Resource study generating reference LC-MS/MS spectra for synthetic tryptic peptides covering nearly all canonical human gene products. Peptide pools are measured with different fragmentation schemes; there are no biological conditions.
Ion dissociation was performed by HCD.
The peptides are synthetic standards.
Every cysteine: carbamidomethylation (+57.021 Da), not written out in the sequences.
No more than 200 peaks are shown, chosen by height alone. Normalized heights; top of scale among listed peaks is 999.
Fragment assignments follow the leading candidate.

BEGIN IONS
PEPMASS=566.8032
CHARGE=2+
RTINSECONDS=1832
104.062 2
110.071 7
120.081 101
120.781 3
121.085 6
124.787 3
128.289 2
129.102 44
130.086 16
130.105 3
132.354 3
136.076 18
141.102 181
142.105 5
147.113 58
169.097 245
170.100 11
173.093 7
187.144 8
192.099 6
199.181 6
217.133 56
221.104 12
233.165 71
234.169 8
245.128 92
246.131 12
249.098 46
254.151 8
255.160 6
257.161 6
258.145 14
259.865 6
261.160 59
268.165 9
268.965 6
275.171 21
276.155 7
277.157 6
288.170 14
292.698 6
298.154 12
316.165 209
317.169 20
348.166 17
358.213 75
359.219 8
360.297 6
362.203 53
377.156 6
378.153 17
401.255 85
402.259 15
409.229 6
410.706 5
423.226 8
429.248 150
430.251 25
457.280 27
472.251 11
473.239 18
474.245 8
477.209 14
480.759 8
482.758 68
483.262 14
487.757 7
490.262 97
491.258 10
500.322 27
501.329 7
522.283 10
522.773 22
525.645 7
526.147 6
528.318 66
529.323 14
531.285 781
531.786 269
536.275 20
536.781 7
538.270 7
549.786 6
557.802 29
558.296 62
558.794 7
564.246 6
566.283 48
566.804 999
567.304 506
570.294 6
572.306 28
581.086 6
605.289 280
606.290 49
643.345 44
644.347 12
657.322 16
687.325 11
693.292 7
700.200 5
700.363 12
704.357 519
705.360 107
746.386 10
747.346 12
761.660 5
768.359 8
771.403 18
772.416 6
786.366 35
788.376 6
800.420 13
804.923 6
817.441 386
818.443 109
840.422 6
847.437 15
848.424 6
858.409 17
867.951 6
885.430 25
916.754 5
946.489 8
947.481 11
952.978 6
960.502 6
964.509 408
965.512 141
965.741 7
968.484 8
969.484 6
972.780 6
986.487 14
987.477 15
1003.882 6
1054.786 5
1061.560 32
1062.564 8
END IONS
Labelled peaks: y1 (147.113), y2 (275.171), y3 (362.203), y4 (490.262), y5 (605.289), y6 (704.357), y7 (817.441), y7^2 (409.229), y8 (964.509), y8^2 (482.758), y9 (1061.560), y9^2 (531.285), b2 (169.097), b3 (316.165), b4 (429.248), b5 (528.318), b6 (643.345), b7 (771.403), b9 (986.487), y1-H2O (129.102), y1-NH3 (130.086), y2-H2O (257.161), y2-NH3 (258.145), y4-H2O (472.251), y4-NH3 (473.239), y6-NH3 (687.325), y7-NH3 (800.420), y8-NH3 (947.481), y9-H2O^2 (522.283), y9-NH3^2 (522.773), b3-H2O (298.154), b8-H2O (840.422), b9-H2O (968.484), a2 (141.102), a3 (288.170), a4 (401.255), a5 (500.322), prec-H2O^2 (557.802), prec-NH3^2 (558.296), prec^2 (566.804), internal PF-CO (217.133), internal FL-CO (233.165), internal PF (245.128), internal FL (261.160), internal PFL (358.213), internal PFLV (457.280), internal PFLVD (572.306), internal PFLVDQ (700.363), immonium F (120.081), immonium F 13C (121.085), y1-H2O 13C (130.105), a2 13C (142.105), b2 13C (170.100), internal FL-CO 13C (234.169), internal PF 13C (246.131), b3 13C (317.169), internal PFL 13C (359.219), a4 13C (402.259), b4 13C (430.251), y4-NH3 13C (474.245), y8^2 13C (483.262), a5 13C (501.329), b5 13C (529.323), y9^2 13C (531.786), prec-NH3^2 13C (558.794), prec^2 13C (567.304), y5 13C (606.290), b6 13C (644.347), y6 13C (705.360), y7 13C (818.443), y8 13C (965.512), b9-H2O 13C (969.484), y9 13C (1062.564)
Peptide call: APFLVDQSQK, 99%
Elemental formula: C51H81N13O16
Theoretical neutral mass: 1131.5924 Da
Mass error: -0.5 ppm
Matched intensity: 92%